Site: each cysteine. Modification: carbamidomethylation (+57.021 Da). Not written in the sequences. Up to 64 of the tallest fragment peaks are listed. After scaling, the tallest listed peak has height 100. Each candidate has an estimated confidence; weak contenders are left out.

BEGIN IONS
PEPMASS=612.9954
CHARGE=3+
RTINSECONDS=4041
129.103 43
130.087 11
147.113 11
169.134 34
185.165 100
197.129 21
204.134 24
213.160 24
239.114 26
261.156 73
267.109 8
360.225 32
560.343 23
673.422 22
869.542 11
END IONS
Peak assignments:
y1+ +K 147.113
y2+ +G 204.134
y3+ +G 261.156
y4+ +V 360.225
y6+ +SL 560.343
y7+ +L 673.422
y9+ +PV 869.542
b2+ +IV 213.160
y1-H2O+ 129.103
y1-NH3+ 130.087
a2+ 185.165
internal PV-CO 169.134
internal PV 197.129
internal TH 239.114
internal HE 267.109
Interpretation: IVDDTHEGTPVLSLVGGK
Match probability: 0.90
Modified residues: none
Explained intensity: 100%
Bonds covered: 8 of 17
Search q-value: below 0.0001
Observed mass: 1835.964 Da

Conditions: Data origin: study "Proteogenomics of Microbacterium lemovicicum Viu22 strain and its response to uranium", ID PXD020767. The sample under study is from Microbacterium sp. LEw-1055. The sample was digested using trypsin. The spectra were recorded on Q Exactive HF.